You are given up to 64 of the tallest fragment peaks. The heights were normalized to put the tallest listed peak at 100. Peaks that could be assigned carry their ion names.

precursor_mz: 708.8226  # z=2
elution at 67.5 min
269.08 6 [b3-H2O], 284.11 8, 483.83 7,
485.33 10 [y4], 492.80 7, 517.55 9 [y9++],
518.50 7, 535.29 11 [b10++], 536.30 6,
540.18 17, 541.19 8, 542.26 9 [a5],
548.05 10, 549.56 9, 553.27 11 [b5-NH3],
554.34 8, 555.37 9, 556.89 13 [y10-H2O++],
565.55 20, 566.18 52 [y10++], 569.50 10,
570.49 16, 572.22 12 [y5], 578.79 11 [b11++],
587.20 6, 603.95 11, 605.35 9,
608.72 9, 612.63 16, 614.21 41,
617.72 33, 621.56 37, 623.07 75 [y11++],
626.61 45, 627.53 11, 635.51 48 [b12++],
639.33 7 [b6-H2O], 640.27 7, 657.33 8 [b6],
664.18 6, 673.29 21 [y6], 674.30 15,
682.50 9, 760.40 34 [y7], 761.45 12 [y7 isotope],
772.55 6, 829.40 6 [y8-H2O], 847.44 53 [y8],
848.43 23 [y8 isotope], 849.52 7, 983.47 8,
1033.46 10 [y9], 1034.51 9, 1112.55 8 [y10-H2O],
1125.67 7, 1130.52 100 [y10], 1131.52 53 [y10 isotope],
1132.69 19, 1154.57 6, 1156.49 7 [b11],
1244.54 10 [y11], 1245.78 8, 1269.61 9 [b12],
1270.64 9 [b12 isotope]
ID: ATNPWSSTSHSLE
Chance of being right: 99%
Modifications: none; Calculated monoisotopic mass: 1415.6317 Da; Error: -0.8 ppm; Matched intensity: 58%; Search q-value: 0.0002; Protein match: General negative regulator of transcription subunit 2 (not2, P87240); Residues: 32-44

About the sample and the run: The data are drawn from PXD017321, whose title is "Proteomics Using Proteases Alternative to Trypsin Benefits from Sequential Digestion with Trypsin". The sample material stems from Schizosaccharomyces pombe OY26. Conditions of this sample: strain: oy26; material: whole cell lysate; extract: in-gel digest with GluC. Protease used: Glu-C. MS/MS on LTQ Orbitrap Elite, fragmentation by CID. Fragment masses are of low resolution, good to about 0.5 m/z.